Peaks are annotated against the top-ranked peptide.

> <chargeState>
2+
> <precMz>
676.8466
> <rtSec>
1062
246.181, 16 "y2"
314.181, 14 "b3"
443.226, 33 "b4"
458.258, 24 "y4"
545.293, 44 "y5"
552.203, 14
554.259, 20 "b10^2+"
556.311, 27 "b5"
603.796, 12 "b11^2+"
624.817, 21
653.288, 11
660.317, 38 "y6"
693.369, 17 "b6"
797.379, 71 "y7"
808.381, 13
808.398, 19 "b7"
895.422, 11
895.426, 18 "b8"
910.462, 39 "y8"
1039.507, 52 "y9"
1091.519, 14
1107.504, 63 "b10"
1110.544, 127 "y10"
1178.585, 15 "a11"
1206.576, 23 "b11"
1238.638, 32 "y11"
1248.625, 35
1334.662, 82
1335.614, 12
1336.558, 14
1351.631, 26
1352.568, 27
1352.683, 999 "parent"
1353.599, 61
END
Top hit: NKAEIHDSPDVK, 99%
Modified residues: none
Share of listed intensity explained: 83%
Backbone bonds with an ion: 10 of 11
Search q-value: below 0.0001
Source protein: Uncharacterized protein (D1631_09590, A0A3M7LB99)
Taxon: Chryseobacterium nematophagum
Measured neutral mass: 1351.679 Da
Order taken from the database: P9-D10

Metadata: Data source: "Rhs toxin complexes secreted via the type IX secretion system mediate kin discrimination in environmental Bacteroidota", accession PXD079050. Sample from Chryseobacterium nematophagum. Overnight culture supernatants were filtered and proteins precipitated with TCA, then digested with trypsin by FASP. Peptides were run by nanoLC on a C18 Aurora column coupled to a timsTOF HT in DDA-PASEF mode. The sample: material: culture supernatant (secreted proteins); time: overnight culture; extract: TCA precipitation. Peptides were produced with trypsin as the protease. Instrument | timsTOF HT.